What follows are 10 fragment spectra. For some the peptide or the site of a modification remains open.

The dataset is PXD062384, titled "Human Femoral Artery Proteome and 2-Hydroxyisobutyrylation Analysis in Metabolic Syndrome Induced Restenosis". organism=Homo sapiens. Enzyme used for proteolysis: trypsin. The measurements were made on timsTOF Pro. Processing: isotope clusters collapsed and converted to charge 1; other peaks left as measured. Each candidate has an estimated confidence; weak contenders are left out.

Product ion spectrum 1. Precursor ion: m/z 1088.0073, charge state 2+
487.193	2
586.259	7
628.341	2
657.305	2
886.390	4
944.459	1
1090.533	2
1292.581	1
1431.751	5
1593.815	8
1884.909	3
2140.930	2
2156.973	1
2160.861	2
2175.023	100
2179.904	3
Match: HESENLYSIAC(cam)DKPQQ(deam)VR - 25%; alternatively HESENLYSIAC(cam)DKPQ(deam)QVR - 25%
The site of the modification is ambiguous.
Identified fragments for the first candidate:
m/z 628.341: y5
m/z 2175.023: precursor

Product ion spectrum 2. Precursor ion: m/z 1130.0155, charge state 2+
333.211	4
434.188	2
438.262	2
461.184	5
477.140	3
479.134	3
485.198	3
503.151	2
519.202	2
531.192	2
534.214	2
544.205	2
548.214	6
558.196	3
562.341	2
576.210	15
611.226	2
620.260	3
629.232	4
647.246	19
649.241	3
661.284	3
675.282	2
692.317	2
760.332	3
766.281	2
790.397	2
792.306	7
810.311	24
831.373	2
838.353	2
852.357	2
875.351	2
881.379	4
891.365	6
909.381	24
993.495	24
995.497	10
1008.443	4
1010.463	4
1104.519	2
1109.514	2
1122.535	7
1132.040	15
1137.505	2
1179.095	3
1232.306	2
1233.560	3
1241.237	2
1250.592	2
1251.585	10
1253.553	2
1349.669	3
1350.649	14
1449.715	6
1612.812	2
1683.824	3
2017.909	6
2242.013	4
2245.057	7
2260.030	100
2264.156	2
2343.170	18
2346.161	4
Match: DGSC(cam)GVAYVVQ(deam)EPGDYEVSVK - 90%
Formula: C97H147N23O37S | Theoretical neutral mass: 2258.0049 Da | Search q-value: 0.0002 | Residues the ladder does not order: D1-G5, P13-V18, S19-K21
Identified fragments:
m/z 333.211: y3
m/z 477.140: b5
m/z 548.214: a6
m/z 558.196: b6-18
m/z 576.210: b6
m/z 629.232: b7-18
m/z 647.246: b7
m/z 661.284: internal PGDYEV
m/z 792.306: b8-18
m/z 810.311: b8
m/z 881.379: a9
m/z 891.365: b9-18
m/z 909.381: b9
m/z 993.495: y9
m/z 1008.443: b10
m/z 1104.519: y10-18
m/z 1122.535: y10
m/z 1137.505: b11
m/z 1233.560: y11-18
m/z 1251.585: y11
m/z 1350.649: y12
m/z 1449.715: y13
m/z 1683.824: y15

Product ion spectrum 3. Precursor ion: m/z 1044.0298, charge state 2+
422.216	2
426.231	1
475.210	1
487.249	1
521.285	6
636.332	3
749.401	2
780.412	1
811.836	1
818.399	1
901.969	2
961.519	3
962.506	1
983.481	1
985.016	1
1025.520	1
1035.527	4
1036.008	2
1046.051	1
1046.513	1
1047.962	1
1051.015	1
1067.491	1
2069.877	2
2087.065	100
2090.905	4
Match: NAVHVN(deam)LFETPVEAQYVR - 85%
Formula: C94H143N25O29 | Theoretical neutral mass: 2086.0484 Da | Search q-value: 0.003 | Residues the ladder does not order: N1-V3, N6-L7, F8-E9, P11-R18
Identified fragments:
m/z 422.216: b4
m/z 521.285: b5
m/z 749.401: b7
m/z 901.969: y15^2
m/z 961.519: y8
m/z 1025.520: b9
m/z 1035.527: precursor-17^2
m/z 2087.065: precursor

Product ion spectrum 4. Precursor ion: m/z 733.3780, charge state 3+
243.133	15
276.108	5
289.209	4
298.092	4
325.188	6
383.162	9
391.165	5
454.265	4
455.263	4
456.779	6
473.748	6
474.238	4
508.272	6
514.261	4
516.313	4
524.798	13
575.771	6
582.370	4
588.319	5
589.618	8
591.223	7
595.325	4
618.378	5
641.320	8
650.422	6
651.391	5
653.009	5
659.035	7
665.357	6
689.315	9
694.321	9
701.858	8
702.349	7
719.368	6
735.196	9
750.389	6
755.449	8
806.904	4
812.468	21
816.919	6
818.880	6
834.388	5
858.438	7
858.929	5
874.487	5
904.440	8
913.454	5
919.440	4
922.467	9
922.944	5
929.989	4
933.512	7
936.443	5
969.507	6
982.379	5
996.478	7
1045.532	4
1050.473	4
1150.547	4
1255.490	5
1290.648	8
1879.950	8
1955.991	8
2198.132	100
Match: LEIQSQVDSQHVGHSVLTAK and a sodium ion in place of a proton (+21.982 Da), position not fixed by the fragments - 40%
Identified fragments:
m/z 243.133: b2
m/z 524.798: y10^2
m/z 618.378: y6
m/z 750.389: y14^2
m/z 755.449: y7
m/z 812.468: y8
m/z 834.388: b15^2
m/z 913.454: y17-17^2
m/z 969.507: y18-18^2
m/z 1150.547: b10
m/z 1879.950: b17
m/z 1955.991: y18
m/z 2198.132: precursor

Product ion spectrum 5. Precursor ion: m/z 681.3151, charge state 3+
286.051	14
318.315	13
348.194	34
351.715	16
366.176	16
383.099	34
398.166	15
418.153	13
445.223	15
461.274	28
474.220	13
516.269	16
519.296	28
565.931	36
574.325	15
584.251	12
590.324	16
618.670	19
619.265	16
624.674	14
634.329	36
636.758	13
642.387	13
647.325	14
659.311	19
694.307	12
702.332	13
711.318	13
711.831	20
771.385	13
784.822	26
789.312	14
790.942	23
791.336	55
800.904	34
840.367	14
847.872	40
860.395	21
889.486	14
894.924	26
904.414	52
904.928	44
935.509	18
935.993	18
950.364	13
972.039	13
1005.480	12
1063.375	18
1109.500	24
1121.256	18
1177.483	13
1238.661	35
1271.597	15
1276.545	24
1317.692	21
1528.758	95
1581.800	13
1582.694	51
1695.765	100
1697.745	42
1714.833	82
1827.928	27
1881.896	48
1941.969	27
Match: YALIC(cam)QQC(cam)FSHN(deam)GMALK - 98%
Formula: C88H136N24O26S3 | Theoretical neutral mass: 2040.9220 Da | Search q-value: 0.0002 | Residues the ladder does not order: Y1-A2, Q6-C8, F9-S10, G13-K17
Identified fragments:
m/z 348.194: b3
m/z 461.274: b4
m/z 519.296: y5
m/z 634.329: y6
m/z 711.318: y12^2
m/z 771.385: y7
m/z 791.336: y13^2
m/z 847.872: y14^2
m/z 860.395: b7-17
m/z 904.414: y15^2
m/z 1005.480: y9
m/z 1276.545: y11-17

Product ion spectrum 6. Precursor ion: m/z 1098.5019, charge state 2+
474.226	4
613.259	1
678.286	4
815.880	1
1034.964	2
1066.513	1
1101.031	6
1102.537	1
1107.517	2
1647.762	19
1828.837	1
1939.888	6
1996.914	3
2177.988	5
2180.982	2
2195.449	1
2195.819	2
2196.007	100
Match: GAAGPP(ox)GP(ox)P(ox)GAAGTP(ox)GLQGM(ox)P(ox)GER - 20%; alternatively GAAGP(ox)P(ox)GPP(ox)GAAGTP(ox)GLQGM(ox)P(ox)GER - 20%
The site of the modification is ambiguous.
Identified fragments for the first candidate:
m/z 474.226: y4
m/z 678.286: y6
m/z 1066.513: precursor-64^2
m/z 1107.517: b14
m/z 1939.888: y20
m/z 1996.914: y21
m/z 2196.007: precursor

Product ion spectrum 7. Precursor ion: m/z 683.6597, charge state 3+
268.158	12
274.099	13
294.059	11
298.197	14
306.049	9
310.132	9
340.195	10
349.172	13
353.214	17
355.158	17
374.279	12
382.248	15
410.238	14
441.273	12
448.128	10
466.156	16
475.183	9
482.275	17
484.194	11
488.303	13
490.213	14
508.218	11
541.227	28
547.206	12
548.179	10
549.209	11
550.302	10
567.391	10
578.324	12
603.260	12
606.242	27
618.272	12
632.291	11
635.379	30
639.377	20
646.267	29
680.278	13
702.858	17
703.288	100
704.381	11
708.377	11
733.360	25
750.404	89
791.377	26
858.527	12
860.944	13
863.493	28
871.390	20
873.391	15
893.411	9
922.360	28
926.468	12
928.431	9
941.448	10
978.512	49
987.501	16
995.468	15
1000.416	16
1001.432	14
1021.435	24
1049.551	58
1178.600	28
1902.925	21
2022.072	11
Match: C(cys)APGVVGPAEADIDFDIIK - 85%
Formula: C89H141N21O30S2 | Theoretical neutral mass: 2047.9595 Da | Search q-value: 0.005 | Residues the ladder does not order: C1-A2, P3-G4, P8-A9, D16-K19
Identified fragments:
m/z 294.059: b2
m/z 410.238: internal PGVVG
m/z 448.128: b4
m/z 488.303: y4
m/z 547.206: b5
m/z 618.272: a6
m/z 635.379: y5
m/z 646.267: b6
m/z 703.288: b7
m/z 750.404: y6
m/z 863.493: y7
m/z 871.390: b9
m/z 978.512: y8
m/z 1000.416: b10
m/z 1049.551: y9
m/z 1178.600: y10

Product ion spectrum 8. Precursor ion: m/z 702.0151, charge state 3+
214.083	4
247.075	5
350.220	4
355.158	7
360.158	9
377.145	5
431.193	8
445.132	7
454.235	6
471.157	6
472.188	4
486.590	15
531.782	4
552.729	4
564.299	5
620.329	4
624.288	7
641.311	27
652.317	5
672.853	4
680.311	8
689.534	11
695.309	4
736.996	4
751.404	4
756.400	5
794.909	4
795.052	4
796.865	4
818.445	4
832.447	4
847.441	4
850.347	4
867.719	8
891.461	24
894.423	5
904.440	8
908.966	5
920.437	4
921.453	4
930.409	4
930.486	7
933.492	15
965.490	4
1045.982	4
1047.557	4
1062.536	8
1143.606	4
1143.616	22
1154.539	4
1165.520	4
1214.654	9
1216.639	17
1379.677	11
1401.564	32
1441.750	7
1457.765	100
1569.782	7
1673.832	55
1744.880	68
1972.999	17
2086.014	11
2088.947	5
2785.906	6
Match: MN(deam)LASEPQEVLHIGSAHNR - 70%
Identified fragments:
m/z 247.075: b2
m/z 350.220: internal VLH
m/z 355.158: internal EPQ
m/z 360.158: b3
m/z 431.193: b4
m/z 624.288: y6-17
m/z 641.311: y6
m/z 891.461: y8
m/z 1214.654: y11-18
m/z 1457.765: y13
m/z 1569.782: y14-17
m/z 1673.832: y15
m/z 1744.880: y16
m/z 1972.999: y18

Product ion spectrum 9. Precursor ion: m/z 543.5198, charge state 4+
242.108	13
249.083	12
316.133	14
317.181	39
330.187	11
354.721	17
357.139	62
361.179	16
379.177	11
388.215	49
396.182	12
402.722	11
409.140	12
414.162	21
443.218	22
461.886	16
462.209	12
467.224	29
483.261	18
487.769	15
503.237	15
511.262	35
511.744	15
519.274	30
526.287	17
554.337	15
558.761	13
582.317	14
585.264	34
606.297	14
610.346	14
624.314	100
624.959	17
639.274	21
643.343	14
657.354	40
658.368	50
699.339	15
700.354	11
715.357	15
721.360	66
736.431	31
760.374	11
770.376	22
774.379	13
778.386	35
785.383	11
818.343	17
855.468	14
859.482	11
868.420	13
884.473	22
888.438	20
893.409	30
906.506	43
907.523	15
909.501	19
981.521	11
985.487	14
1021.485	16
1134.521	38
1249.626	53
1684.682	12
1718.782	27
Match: GPLGKP(ox)GLP(ox)GMP(ox)GADGPP(ox)GHP(ox)GK - 65%
Identified fragments:
m/z 317.181: y3
m/z 357.139: internal P(ox)GAD
m/z 361.179: y7^2
m/z 414.162: internal P(ox)GADG
m/z 511.262: y5
m/z 519.274: b11^2
m/z 558.761: y12-18^2
m/z 624.314: y6
m/z 721.360: y7
m/z 736.431: b8
m/z 774.379: b17^2
m/z 778.386: y8
m/z 893.409: y9
m/z 906.506: b10
m/z 1021.485: y11
m/z 1134.521: y12
m/z 1718.782: y18

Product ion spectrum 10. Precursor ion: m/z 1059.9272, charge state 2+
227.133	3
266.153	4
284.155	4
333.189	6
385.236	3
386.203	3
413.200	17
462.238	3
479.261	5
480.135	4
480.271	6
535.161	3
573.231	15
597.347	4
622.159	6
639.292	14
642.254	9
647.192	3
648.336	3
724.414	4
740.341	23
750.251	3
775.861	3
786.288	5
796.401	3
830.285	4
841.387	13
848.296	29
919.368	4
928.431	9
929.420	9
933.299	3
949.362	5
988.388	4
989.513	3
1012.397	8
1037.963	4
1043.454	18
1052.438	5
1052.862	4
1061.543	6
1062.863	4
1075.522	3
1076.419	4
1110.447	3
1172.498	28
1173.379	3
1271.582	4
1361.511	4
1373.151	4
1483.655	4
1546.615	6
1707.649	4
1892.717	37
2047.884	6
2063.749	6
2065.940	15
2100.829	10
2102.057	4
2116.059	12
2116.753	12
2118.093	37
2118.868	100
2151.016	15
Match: (+26)-SLGEC(cam)C(cam)DVEDSTTC(cam)FNAK - 85%
Theoretical neutral mass: 2117.8340 Da | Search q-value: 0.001 | Residues the ladder does not order: S1-L2, C6-D7, F15-K18
Identified fragments:
m/z 266.153: b3-18
m/z 284.155: b3
m/z 413.200: b4
m/z 462.238: y4-17
m/z 479.261: y4
m/z 573.231: b5
m/z 639.292: y5
m/z 740.341: y6
m/z 830.285: b7-18
m/z 841.387: y7
m/z 848.296: b7
m/z 928.431: y8
m/z 1043.454: y9
m/z 1076.419: b9
m/z 1172.498: y10
m/z 1271.582: y11
m/z 1361.511: b12-18
m/z 1546.615: y13
m/z 1892.717: y16